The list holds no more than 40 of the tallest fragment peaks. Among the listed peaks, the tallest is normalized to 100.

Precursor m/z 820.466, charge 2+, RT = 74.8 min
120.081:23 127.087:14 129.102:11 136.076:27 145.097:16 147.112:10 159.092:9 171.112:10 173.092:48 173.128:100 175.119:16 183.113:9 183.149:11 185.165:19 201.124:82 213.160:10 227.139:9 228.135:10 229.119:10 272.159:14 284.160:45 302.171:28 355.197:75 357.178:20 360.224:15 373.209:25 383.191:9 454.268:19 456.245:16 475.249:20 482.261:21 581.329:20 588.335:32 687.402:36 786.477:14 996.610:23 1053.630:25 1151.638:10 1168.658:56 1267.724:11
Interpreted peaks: 129.102 -> y1-18, 145.097 -> internal TA-28, 147.112 -> y1, 171.112 -> internal AV, 173.092 -> internal TA, 173.128 -> a2, 183.113 -> b2-18, 185.165 -> internal LV-28, 201.124 -> b2, 213.160 -> internal LV, 229.119 -> internal LD, 272.159 -> internal VTA, 284.160 -> b3-18, 302.171 -> b3, 355.197 -> b4-18, 360.224 -> y3, 373.209 -> b4, 383.191 -> internal N(deam)GPL, 454.268 -> b5-18, 475.249 -> y4, 588.335 -> y5, 687.402 -> y6, 786.477 -> y7, 996.610 -> y9, 1053.630 -> y10, 1151.638 -> y11-17, 1168.658 -> y11, 1267.724 -> y12
First choice: TVTAVN(deam)GPLVVLDNVK, 0.99
Mods: deamidation on N6; Calculated monoisotopic mass: 1638.9192 Da; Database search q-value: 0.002; Protein: Vacuolar proton pump subunit B (PTSG_07986, F2UGX4); Residues: 30-45; Order taken from the database: T1-V2, P8-L9, N14-V15

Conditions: The study examines the function and protein binding partners of the bacterial sulfonolipid IOR-1A, an inhibitor of rosette formation in the choanoflagellate Salpingoeca rosetta. Synthetic photoaffinity IOR probes were applied to live cells or lysates of S. rosetta and of the bacteria Algoriphagus machipongonensis and Echinicola pacifica. After UV crosslinking, probe-bound proteins were enriched and identified by chemical proteomics. Digested with trypsin.